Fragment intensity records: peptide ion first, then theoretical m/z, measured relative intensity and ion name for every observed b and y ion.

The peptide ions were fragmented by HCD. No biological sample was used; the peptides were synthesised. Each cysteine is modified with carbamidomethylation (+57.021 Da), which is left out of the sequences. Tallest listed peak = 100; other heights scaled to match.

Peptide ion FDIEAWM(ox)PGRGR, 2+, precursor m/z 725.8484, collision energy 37
175.119	35	y1
232.140	29	y2
263.103	100	b2
376.187	44	b3
438.219	4	y7^2+
473.737	14	y8^2+
505.229	38	b4
542.316	67	y5
576.266	20	b5
594.801	25	y10^2+
762.346	6	b6

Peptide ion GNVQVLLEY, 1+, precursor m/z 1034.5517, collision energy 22
172.072	1	b2
271.140	5	b3
311.124	2	y2
399.199	12	b4
424.208	2	y3
498.267	52	b5
537.292	6	y4
611.351	76	b6
636.360	12	y5
724.435	94	b7
764.419	7	y6
853.478	100	b8
863.487	1	y7

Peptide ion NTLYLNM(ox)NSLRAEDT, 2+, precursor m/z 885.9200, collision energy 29
120.066	4	y1
216.098	100	b2
235.092	13	y2
329.182	91	b3
364.135	2	y3
435.172	3	y4
492.245	35	b4
583.759	3	y10^2+
591.273	32	y5
605.329	7	b5
640.301	4	y11^2+
704.356	14	b12^2+
704.357	14	y6
719.372	2	b6
721.833	4	y12^2+
768.877	2	b13^2+
778.375	4	y13^2+
791.389	19	y7
866.408	3	b7
905.432	26	y8
1052.468	23	y9
1067.483	2	b9
1166.511	68	y10
1180.567	2	b10
1279.595	59	y11
1336.668	6	b11
1407.705	2	b12
1442.658	49	y12
1555.742	12	y13

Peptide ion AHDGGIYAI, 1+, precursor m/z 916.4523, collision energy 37
209.103	100	b2
324.130	26	b3
438.173	64	b5
551.257	35	b6

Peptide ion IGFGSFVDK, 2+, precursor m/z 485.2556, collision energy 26
147.113	3	y1
171.113	25	b2
262.140	5	y2
298.158	1	y5^2+
318.181	2	b3
361.208	4	y3
375.203	1	b4
400.203	17	y7^2+
428.714	1	y8^2+
462.235	1	b5
508.277	3	y4
595.309	8	y5
609.303	1	b6
652.330	36	y6
708.372	1	b7
799.398	44	y7
823.398	1	b8
856.420	100	y8

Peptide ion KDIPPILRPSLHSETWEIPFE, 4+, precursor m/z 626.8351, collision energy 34
148.060	46	y1
244.129	10	b2
295.129	44	y2
357.213	24	b3
392.182	100	y3
454.266	2	b4
456.610	1	b12^3+
467.298	1	b8^2+
485.621	2	b13^3+
505.266	2	y4
528.635	9	b14^3+
551.319	2	b5
562.318	27	b15^3+
615.882	2	b11^2+
624.344	20	b16^3+
667.358	68	b17^3+
684.411	9	b12^2+
705.053	6	b18^3+
727.928	5	b13^2+
792.449	9	b14^2+
842.973	19	b15^2+
936.012	20	b16^2+
1000.534	34	b17^2+
1057.076	4	b18^2+
1230.757	1	b11

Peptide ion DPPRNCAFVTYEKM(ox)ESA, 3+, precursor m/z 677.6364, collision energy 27
177.087	23	y2
213.087	11	b2
370.661	11	b6^2+
406.179	68	b7^2+
437.187	14	y7^2+
453.165	5	y4
479.714	100	b8^2+
487.710	13	y8^2+
529.248	76	b9^2+
579.772	23	b10^2+
581.260	28	y5
710.303	35	y6
811.352	41	b7
863.390	6	b14^2+
873.366	43	y7
909.911	10	y15^2+
927.911	12	b15^2+
958.420	47	b8
958.438	47	y16^2+
974.414	62	y8
1057.488	15	b9
1073.482	17	y9

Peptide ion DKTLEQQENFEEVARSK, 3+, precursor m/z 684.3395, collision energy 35
147.113	91	y1
173.092	5	b3^2+
234.145	16	y2
244.129	46	b2
280.679	3	y5^2+
294.155	23	b5^2+
345.177	23	b3
390.246	15	y3
409.722	7	y7^2+
422.214	10	b7^2+
458.261	15	b4
461.283	54	y4
483.256	12	y8^2+
540.278	7	y9^2+
543.757	5	b9^2+
560.352	61	y5
617.291	7	b10^2+
689.394	81	y6
715.362	21	b6
732.857	9	y12^2+
797.379	11	y13^2+
818.437	100	y7
843.421	11	b7
853.921	7	y14^2+
904.445	16	y15^2+
965.505	31	y8
972.463	10	b8
1079.548	28	y9
1086.506	10	b9
1208.591	11	y10
1336.649	5	y11

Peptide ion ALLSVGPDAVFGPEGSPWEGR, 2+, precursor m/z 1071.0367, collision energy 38
175.119	20	y1
185.128	100	b2
232.140	62	y2
298.213	26	b3
361.183	15	y3
385.245	20	b4
547.262	7	y4
644.315	64	y5
731.347	12	y6
788.369	64	y7
917.411	2	y8
1014.464	48	y9
1071.485	87	y10
1218.554	95	y11
1317.622	25	y12
1388.659	41	y13
1503.686	6	y14
1600.739	27	y15
1657.760	40	y16
1756.829	6	y17
1843.861	3	y18

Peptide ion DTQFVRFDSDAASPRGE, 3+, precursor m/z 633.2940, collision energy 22
148.060	7	y1
205.082	1	y2
217.082	24	b2
229.622	5	y4^2+
273.138	11	y5^2+
308.656	6	y6^2+
344.175	5	y7^2+
345.140	20	b3
374.193	4	b6^2+
401.688	3	y8^2+
445.204	4	y9^2+
447.727	1	b7^2+
458.236	49	y4
492.209	19	b4
505.241	7	b8^2+
545.268	83	y5
548.757	9	b9^2+
576.252	2	y11^2+
591.277	11	b5
606.270	36	b10^2+
616.305	85	y6
641.789	43	b11^2+
654.302	45	y12^2+
677.307	21	b12^2+
687.342	24	y7
703.837	57	y13^2+
720.823	8	b13^2+
747.378	8	b6
777.371	100	y14^2+
802.369	12	y8
841.400	47	y15^2+
889.401	11	y9
894.447	4	b7
1004.428	2	y10
1009.474	7	b8
1096.506	5	b9
1151.496	1	y11
1211.533	9	b10
1282.570	4	b11
1353.607	2	b12

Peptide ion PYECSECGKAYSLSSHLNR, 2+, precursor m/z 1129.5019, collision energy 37
175.119	37	y1
261.123	58	b2
390.166	49	b3
402.246	22	y3
539.305	26	y4
550.197	28	b4
713.369	54	y6
913.485	64	y8
1076.548	86	y9
1147.585	100	y10
1332.702	47	y12
1492.733	44	y13

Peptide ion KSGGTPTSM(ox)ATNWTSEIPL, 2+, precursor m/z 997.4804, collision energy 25
229.155	100	y2
342.239	6	y3
431.225	15	b5
668.304	3	b13^2+
718.827	8	b14^2+
826.865	40	b16^2+
883.407	39	b17^2+
934.430	3	b10
1335.600	7	b13
1436.647	2	b14
1765.806	7	b17